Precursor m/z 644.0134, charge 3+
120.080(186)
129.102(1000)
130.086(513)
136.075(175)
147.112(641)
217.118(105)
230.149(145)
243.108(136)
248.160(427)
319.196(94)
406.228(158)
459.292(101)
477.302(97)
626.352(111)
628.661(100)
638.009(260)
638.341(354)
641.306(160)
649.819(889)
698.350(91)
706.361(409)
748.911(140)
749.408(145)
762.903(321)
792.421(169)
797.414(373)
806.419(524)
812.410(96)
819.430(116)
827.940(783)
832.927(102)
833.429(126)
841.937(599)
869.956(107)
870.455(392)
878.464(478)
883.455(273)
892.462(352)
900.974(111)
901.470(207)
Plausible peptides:
  NQNIRTWRNDLISATK, probability 0.90
Modifications: none
Formula: C82H136N28O26
Calculated mass: 1929.0181 Da
Error: +0.2 ppm
Intensity explained: 68%
Backbone bonds with an ion: 7 of 15
Protein: Inter-alpha-trypsin inhibitor heavy chain H2 (ITIH2, P19823)
Organism: Homo sapiens
Measured neutral mass: 1929.018 Da
Order taken from the database: N1-Q2, N3-D10
Annotated peaks: y1-H2O at 129.10 | y1-NH3 at 130.09 | y1 at 147.11 | y2-H2O at 230.15 | b2 at 243.11 | y2 at 248.16 | y3 at 319.20 | y4 at 406.23 | p-H2O^3+ at 638.01 | p-NH3^3+ at 638.34 | b10-NH3^2+ at 641.31 | b10^2+ at 649.82 | b11^2+ at 706.36 | b12^2+ at 762.90 | b13-H2O^2+ at 797.41 | b13^2+ at 806.42 | b14-H2O^2+ at 832.93 | b14-NH3^2+ at 833.43 | b14^2+ at 841.94 | b15-H2O^2+ at 883.46 | b15^2+ at 892.46

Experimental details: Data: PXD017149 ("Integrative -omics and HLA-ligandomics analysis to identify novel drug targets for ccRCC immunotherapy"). Species sampled: Homo sapiens. Conditions of this sample: material: tumor tissue; clinical group: clear cell renal cell carcinoma; extract: HLA class II peptides (Tü39 and L243 immunoprecipitation). Prep note: protease digestion skipped. Setup: LTQ Orbitrap, HCD.